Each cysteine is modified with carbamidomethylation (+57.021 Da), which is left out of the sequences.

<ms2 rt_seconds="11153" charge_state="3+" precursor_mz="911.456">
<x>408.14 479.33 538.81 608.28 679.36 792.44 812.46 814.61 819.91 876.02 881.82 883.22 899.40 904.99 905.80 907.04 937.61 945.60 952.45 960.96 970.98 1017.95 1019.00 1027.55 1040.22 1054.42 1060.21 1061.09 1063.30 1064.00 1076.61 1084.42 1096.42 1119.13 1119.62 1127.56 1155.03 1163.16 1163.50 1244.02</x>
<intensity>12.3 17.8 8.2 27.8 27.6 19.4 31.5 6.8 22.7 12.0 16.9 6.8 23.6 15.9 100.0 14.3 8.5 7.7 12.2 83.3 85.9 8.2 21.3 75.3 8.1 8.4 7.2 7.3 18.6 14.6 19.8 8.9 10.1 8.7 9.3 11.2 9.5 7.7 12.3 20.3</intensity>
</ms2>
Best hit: EIAQVGTISANNDETIGNIIAEAM[+15.9949]NK
Confidence in the match: 99%
Other candidates: none
Modifications: oxidation on M24
Molecular formula: C113H190N32O44S
Explained intensity: 64%
Bond coverage: 12 of 25
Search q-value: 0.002
Observed mass: 2731.346 Da
Annotation: 408.14 [y3], 479.33 [y4], 538.81 [y10 2+], 608.28 [y5], 679.36 [y6], 792.44 [y7], 812.46 [b8], 819.91 [b16-H2O 2+], 881.82 [y16 2+], 899.40 [b9], 960.96 [y18 2+], 970.98 [b19 2+], 1017.95 [y19 2+], 1027.55 [b20 2+], 1063.30 [b21 2+], 1076.61 [y10], 1084.42 [b11], 1096.42 [y21 2+], 1127.56 [b22 2+], 1163.50 [b23 2+]

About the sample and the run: Sample: Desulfosarcina variabilis str. Montpellier. Sample details: strain: 3be13; material: cell pellet. The digesting enzyme was trypsin. The measurements were made on Bruker Daltonics amaZon series. Low-resolution MS/MS; allow 0.5 m/z on fragment masses.